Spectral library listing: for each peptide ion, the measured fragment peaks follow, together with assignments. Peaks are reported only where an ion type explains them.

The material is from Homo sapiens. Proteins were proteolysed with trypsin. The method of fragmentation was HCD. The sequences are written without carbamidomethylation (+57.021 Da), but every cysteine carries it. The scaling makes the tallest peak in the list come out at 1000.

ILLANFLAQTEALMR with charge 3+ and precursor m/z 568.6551
120.081;824 [imm(F)]  157.134;128 [int. LA-CO]  158.094;86 [y1-NH3+]  175.119;379 [y1+]  185.129;184 [int. LA]  186.087;162 [int. AN]  199.181;1000 [a2+]  200.103;139 [int. AQ]
203.102;77 [int. TE-CO]  213.087;63 [int. TE-H2O]  227.176;680 [b2+]  231.098;83 [int. TE]  233.166;88 [int. FL-CO]  234.124;217 [int. NF-CO]  261.161;131 [int. FL]  262.120;190 [int. NF]
289.134;98 [y2-NH3+]  298.213;60 [int. LLA]  299.172;213 [int. LAN]  302.134;58 [int. TEA]  306.160;243 [y2+]  332.194;37 [int. FLA]  333.155;233 [int. ANF]  340.260;92 [b3+]
375.204;207 [int. NFL]  412.254;59 [int. LLAN]  415.714;176 [y7-H2O++]  419.243;278 [y3+]  446.236;230 [int. LANF]  490.282;717 [y4+]  508.318;78 [b5-NH3+]  525.342;108 [b5+]
601.314;64 [y5-H2O+]  619.324;538 [y5+]  644.411;43 [a6+]  655.383;227 [b6-NH3+]  672.407;325 [b6+]  702.357;56 [y6-H2O+]  720.370;951 [y6+]  768.465;45 [b7-NH3+]
830.422;224 [y7-H2O+]  831.404;271 [y7-NH3+]  848.430;440 [y7+]  901.454;359 [y8-H2O+]  919.467;699 [y8+]  1014.545;98 [y9-H2O+]  1032.547;174 [y9+]  1179.610;55 [y10+]
Estimated confidence: secure, 99%

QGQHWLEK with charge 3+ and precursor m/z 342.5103
74.061;31 [y1++]  84.045;653 [imm(E-H2O)]  84.082;621 [imm(K-NH3)]  86.097;1000 [imm(L/I)]  101.072;158 [a1+]  101.108;26 [imm(K)]  102.056;174 [imm(E)]  110.072;346 [imm(H)]
129.103;524 [y1-H2O+]  130.087;392 [y1-NH3+]  147.113;389 [y1+]  159.092;270 [imm(W)]  168.078;49 [b2-H2O+]  169.061;119 [b2-NH3+]  186.088;49 [b2+]  217.102;37 [b4-H2O++]
258.145;269 [y2-H2O+]  276.156;123 [y2+]  279.651;57 [y4-NH3++]  296.138;63 [b3-H2O+]  310.140;71 [b5-H2O++]  323.149;28 [int. GQH]  324.146;32 [int. HW]  336.507;60 [precursor-H2O+++]
356.694;59 [y5++]  366.683;44 [b6-H2O++]  389.240;100 [y3+]  412.212;83 [y6-NH3++]  433.195;131 [b4-H2O+]  434.180;126 [b4-NH3+]  440.717;36 [y7-NH3++]  449.233;32 [y7++]
575.323;76 [y4+]  620.256;61 [b5-NH3+]  712.377;31 [y5+]
Estimated confidence: secure, 99%